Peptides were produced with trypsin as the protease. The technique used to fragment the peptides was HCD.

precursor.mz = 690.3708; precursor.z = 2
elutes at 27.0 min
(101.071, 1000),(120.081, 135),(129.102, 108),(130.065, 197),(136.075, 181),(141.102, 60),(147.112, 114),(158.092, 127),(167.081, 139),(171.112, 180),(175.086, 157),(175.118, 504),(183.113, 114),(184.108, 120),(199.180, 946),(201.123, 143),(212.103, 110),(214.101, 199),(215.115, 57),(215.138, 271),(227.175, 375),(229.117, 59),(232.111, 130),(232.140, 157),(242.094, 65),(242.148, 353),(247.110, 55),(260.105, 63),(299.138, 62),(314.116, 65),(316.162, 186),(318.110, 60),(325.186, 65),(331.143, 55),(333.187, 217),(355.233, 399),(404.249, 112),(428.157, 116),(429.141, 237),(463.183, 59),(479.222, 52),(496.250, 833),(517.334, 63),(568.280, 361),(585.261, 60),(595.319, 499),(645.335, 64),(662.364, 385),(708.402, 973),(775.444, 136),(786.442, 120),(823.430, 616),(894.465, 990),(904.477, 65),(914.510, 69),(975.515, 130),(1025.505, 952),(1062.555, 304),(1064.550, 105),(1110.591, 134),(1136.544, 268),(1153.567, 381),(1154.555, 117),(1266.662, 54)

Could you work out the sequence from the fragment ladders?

Precursor m/z = 690.3708, charge = 2+, neutral mass = 1378.727 Da.

The y ions, taken from the C-terminus, build up from water plus a proton (19.018):
y1 175.118: +156.100 = R
y2 232.140: +57.022 = G
y3 333.187: +101.047 = T
y4 496.250: +163.063 = Y
y5 595.319: +99.069 = V
y6 708.402: +113.083 = L/I
y7 823.430: +115.028 = D
y8 894.465: +71.035 = A
y9 1025.505: +131.040 = M
y10 1153.567: +128.062 = Q
Step from the final y ion to the whole peptide (MH+): 226.17 = maybe L/I + L/I

We read the b series from the N-terminus, starting from a proton (1.007):
b2 227.175: +226.168 = maybe L/I + L/I
b3 355.233: +128.058 = Q

Putting the steps together: [226.168]QMADLVYTGR. This is not a full sequence. L is written for L/I.

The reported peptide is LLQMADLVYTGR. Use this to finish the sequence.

226.168 = LL (calculated 226.168)
Peptide mass: 1378.728 Da (calculated).

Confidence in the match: confident, 99%
What each peak is: [(101.071, "immonium Q"), (894.465, "y8"), (708.402, "y6"), (1025.505, "y9"), (199.180, "a2"), (496.250, "y4"), (823.430, "y7"), (175.118, "y1"), (595.319, "y5"), (355.233, "b3"), (1153.567, "y10"), (227.175, "b2"), (568.280, "y10-H2O++"), (242.148, "internal LQ"), (1136.544, "y10-NH3"), (333.187, "y3"), (316.162, "y3-NH3"), (136.075, "immonium Y"), (232.140, "y2"), (201.123, "internal DL-CO"), (232.111, "internal QM-CO"), (158.092, "y1-NH3"), (260.105, "internal QM"), (318.110, "internal MAD"), (229.117, "internal DL"), (215.115, "y2-NH3"), (331.143, "internal QMA"), (479.222, "y4-NH3")]